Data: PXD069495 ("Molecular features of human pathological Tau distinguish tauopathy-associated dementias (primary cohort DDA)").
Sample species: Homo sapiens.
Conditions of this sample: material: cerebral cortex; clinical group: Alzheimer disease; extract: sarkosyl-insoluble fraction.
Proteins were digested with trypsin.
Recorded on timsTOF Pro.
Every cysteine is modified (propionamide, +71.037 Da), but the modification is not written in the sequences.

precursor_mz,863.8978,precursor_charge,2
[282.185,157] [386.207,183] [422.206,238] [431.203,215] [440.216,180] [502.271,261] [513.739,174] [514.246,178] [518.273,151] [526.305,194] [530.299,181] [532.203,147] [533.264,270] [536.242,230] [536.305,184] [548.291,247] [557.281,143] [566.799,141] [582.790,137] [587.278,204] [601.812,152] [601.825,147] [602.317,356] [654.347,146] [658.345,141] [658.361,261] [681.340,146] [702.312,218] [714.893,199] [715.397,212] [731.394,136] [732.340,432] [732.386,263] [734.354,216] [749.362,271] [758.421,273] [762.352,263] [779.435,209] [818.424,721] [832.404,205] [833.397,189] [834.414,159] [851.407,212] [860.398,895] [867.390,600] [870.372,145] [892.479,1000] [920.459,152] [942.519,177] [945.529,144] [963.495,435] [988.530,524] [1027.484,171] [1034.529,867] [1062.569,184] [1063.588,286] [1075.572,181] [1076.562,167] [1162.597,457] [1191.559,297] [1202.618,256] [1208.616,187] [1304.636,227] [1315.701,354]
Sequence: CPEALFQPSFLGMES
Match probability: 0.55
Also possible: nothing close
Measured neutral mass: 1725.781 Da
Peak labels:
mz,ion
860.398,b7
867.390,y8
732.340,b6
1191.559,b10
536.242,y5
1304.636,b11
832.404,a7